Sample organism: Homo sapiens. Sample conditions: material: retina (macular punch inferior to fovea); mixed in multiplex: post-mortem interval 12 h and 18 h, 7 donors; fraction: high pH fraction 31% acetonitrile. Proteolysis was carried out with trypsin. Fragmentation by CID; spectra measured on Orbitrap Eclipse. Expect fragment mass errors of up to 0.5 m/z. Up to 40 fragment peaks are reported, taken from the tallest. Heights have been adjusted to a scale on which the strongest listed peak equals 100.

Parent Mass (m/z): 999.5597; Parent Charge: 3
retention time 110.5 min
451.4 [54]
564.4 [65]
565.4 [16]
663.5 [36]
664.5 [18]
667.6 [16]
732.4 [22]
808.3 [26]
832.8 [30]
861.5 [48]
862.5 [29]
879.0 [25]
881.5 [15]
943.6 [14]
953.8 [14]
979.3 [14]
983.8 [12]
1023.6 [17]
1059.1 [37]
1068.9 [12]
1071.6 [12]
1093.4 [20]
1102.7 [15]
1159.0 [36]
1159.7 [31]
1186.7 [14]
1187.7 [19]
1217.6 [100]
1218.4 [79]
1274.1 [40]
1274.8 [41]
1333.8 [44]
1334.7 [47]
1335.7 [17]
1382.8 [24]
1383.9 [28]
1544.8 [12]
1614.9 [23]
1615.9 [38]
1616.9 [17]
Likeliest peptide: (tmtpro)-ADAAVEPIDFPIAPVYAASMVLK(tmtpro)
Match probability: 0.99
Mods: a TMTpro tag on the N-terminus and a TMTpro tag on K23
Theoretical neutral mass: 2995.6590 Da
Protein match: Acetyl-CoA acetyltransferase, mitochondrial (ACAT1, P24752)
Protein's organism: Homo sapiens
Measured neutral mass: 2995.657 Da
Stretches of unproven order: A1-V5, P7-I8, D9-F10, P11-A13, P14-Y16, S19-M20
Peak identities: 451.4 [y1+], 564.4 [y2+], 565.4 [y2+ isotope], 663.5 [y3+], 664.5 [y3+ isotope], 667.6 [b10++], 732.4 [b5+], 808.3 [b13++], 832.8 [y13++], 861.5 [b6+], 862.5 [b6+ isotope], 881.5 [y5+], 1023.6 [y7+], 1068.9 [y17++], 1071.6 [b8+], 1093.4 [b19-H2O++], 1186.7 [y8+ or b9+], 1217.6 [b21++], 1274.1 [b22++], 1333.8 [b10+], 1382.8 [y10+], 1614.9 [b13+]